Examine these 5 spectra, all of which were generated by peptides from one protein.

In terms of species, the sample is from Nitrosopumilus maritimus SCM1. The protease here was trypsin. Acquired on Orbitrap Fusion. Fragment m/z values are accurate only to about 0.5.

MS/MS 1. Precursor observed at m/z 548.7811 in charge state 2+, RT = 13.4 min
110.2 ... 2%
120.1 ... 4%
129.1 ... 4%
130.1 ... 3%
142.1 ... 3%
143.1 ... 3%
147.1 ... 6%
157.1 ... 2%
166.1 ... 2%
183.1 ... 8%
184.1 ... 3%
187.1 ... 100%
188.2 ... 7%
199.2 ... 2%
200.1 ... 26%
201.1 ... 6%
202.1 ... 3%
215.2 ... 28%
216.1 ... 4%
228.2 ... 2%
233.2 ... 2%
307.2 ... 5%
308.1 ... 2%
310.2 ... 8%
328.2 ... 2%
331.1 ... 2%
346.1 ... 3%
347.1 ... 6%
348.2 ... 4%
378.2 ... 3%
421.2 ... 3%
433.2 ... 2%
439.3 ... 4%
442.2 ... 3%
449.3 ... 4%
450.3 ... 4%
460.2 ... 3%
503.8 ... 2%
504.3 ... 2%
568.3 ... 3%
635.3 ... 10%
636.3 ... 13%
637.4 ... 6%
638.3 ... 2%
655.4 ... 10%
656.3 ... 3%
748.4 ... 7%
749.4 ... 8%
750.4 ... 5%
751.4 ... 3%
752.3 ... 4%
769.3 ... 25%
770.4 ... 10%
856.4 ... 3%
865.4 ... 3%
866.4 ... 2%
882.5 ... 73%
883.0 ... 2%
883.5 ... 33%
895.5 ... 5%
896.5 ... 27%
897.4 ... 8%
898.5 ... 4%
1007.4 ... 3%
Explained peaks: 147.1 y1 | 439.3 y3 | 568.3 y4 | 655.4 y5 | 769.3 y6 | 882.5 y7 | 215.2 b2 | 442.2 b4 | 129.1 y1-H2O | 421.2 y3-H2O | 752.3 y6-NH3 | 865.4 y7-NH3 | 187.1 a2 | 656.3 y5 13C
Best candidate: TILNSEEYK (99%)

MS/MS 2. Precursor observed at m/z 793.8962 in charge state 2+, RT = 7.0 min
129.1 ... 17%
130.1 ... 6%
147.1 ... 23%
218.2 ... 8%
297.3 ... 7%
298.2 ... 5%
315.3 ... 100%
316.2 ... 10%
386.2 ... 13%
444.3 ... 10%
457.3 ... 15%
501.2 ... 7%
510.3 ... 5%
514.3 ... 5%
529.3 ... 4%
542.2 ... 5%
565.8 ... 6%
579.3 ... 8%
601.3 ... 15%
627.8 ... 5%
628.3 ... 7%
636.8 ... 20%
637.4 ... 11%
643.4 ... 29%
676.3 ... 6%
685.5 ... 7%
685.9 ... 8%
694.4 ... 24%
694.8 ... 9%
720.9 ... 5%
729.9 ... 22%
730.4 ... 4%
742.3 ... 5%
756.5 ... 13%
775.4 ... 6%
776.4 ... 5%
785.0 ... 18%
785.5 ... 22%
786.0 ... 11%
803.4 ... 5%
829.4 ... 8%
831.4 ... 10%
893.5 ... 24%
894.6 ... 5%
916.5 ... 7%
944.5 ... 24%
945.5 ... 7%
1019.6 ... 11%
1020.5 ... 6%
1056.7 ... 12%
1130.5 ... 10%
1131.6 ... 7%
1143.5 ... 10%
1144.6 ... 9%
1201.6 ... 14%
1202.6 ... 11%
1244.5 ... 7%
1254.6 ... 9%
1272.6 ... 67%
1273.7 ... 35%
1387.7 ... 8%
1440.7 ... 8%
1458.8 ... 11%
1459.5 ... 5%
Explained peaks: 147.1 y1 | 218.2 y2 | 315.3 y3 | 386.2 y4 | 457.3 y5 | 643.4 y7 | 756.5 y8 | 893.5 y9 | 1056.7 y10 | 1143.5 y11 | 1272.6 y12 | 1387.7 y13 | 1458.8 y14 | 729.9 y14^2 | 444.3 b4 | 694.4 b6 | 831.4 b7 | 944.5 b8 | 1130.5 b10 | 565.8 b10^2 | 1201.6 b11 | 601.3 b11^2 | 1440.7 b14 | 129.1 y1-H2O | 514.3 b5-NH3 | 676.3 b6-H2O | 1254.6 b12-H2O | 803.4 a7 | 916.5 a8 | 1244.5 a12 | 636.8 y12^2 or b12^2 | 785.0 parent-H2O^2 | 894.6 y9 13C | 945.5 b8 13C | 1131.6 b10 13C | 1202.6 b11 13C | 1273.7 y12 13C
Best candidate: KADESYHIGEAAPAK (99%)

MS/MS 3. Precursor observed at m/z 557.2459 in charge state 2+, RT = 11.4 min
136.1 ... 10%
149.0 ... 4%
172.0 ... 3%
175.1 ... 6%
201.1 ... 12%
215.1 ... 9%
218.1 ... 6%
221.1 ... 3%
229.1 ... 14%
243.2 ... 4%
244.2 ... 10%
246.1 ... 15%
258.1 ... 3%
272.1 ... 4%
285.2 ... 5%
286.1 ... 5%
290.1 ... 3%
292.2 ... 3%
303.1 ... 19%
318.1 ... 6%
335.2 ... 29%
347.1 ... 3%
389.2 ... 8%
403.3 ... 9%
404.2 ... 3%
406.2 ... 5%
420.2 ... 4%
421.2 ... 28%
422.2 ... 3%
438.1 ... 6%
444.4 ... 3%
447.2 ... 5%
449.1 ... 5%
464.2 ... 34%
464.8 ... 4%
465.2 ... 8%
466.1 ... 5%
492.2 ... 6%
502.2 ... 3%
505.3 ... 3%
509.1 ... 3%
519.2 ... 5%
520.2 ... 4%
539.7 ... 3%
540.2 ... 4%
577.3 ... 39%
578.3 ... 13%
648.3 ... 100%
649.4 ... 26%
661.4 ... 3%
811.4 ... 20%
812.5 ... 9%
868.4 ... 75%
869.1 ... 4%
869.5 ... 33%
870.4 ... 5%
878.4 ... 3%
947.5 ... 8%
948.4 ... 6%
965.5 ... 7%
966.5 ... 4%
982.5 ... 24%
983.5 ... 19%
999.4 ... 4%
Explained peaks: 175.1 y1 | 335.2 y2 | 464.2 y3 | 577.3 y4 | 648.3 y5 | 811.4 y6 | 406.2 y6^2 | 868.4 y7 | 982.5 y8 | 246.1 b2 | 303.1 b3 | 318.1 y2-NH3 | 447.2 y3-NH3 | 965.5 y8-NH3 | 229.1 b2-NH3 | 285.2 b3-H2O | 286.1 b3-NH3 | 449.1 b4-NH3 | 519.2 b5-H2O | 218.1 a2 | 136.1 imm Y | 578.3 y4 13C | 649.4 y5 13C | 812.5 y6 13C | 966.5 y8-NH3 13C | 983.5 y8 13C
Best candidate: MNGYAIEC(cam)R (99%)

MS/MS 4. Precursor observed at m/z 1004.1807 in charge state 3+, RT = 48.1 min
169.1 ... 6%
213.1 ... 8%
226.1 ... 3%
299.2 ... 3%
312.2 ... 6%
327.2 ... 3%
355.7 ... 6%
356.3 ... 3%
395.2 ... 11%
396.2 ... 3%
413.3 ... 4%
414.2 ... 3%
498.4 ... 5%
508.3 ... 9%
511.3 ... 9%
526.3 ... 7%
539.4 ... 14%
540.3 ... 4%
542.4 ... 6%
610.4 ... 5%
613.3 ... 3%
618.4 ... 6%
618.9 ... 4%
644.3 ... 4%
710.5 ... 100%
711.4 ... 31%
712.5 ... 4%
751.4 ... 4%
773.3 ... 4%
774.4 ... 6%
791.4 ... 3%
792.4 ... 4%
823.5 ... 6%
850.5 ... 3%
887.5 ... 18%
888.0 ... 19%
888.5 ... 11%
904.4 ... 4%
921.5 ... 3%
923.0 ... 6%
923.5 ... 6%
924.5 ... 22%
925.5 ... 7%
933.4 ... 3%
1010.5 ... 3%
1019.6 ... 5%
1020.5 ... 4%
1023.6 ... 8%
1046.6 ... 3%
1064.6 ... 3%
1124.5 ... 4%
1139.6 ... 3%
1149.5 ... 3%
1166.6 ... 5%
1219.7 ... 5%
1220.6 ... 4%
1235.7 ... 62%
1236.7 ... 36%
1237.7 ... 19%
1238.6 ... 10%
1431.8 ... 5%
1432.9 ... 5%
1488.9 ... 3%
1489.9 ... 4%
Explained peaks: 542.4 y5 | 613.3 y6 | 710.5 y7 | 355.7 y7^2 | 823.5 y8 | 924.5 y9 | 1023.6 y10 | 1235.7 y12 | 618.4 y12^2 | 1431.8 y14 | 1488.9 y15 | 887.5 y18^2 | 923.0 y19^2 | 299.2 b3 | 644.3 b6 | 791.4 b7 | 904.4 b8 | 1019.6 b9 | 1166.6 b10 | 526.3 b5-NH3 | 773.3 b7-H2O | 774.4 b7-NH3 | 1149.5 b10-NH3 | 1219.7 b11-H2O | 711.4 y7 13C | 925.5 y9 13C | 1020.5 b9 13C | 1236.7 y12 13C | 1432.9 y14 13C
Best candidate: INAEDTFLDFAPSTGPVPDVTIPAGPNVR (99%)

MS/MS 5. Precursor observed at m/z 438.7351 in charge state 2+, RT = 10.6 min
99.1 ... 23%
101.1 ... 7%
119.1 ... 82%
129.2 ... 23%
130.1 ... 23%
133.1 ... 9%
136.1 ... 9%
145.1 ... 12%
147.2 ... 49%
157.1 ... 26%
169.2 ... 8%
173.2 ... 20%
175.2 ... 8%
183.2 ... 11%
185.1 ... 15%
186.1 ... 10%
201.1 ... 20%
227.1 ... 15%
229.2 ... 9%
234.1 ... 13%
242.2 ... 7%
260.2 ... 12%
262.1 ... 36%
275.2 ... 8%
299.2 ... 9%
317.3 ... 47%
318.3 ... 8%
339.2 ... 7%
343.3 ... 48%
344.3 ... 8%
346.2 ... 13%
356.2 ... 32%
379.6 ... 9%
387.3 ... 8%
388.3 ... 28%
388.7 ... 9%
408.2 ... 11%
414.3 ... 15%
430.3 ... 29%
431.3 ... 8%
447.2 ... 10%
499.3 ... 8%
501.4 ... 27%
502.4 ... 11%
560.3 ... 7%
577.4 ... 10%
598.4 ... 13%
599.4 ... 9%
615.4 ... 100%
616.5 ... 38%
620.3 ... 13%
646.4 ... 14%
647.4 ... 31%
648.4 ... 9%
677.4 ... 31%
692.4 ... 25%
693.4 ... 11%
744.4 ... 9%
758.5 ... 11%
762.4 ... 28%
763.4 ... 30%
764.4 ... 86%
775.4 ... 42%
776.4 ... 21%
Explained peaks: 147.2 y1 | 260.2 y2 | 317.3 y3 | 430.3 y4 | 501.4 y5 | 615.4 y6 | 775.4 y7 | 388.3 y7^2 | 262.1 b2 | 447.2 b4 | 560.3 b5 | 129.2 y1-H2O | 242.2 y2-H2O | 598.4 y6-NH3 | 758.5 y7-NH3 | 234.1 a2 | 431.3 y4 13C | 502.4 y5 13C | 616.5 y6 13C | 776.4 y7 13C
Best candidate: TC(cam)NALGIK (99%)

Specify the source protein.
Carbamoyl-phosphate synthase L chain ATP-binding (Nmar_0273, A9A341).

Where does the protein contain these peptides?
TCNALGIK (20-27), KADESYHIGEAAPAK (44-58), MNGYAIECR (330-338), INAEDTFLDFAPSTGPVPDVTIPAGPNVR (339-367), TILNSEEYK (424-432).

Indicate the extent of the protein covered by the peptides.
70 of 495 residues, which is 14%.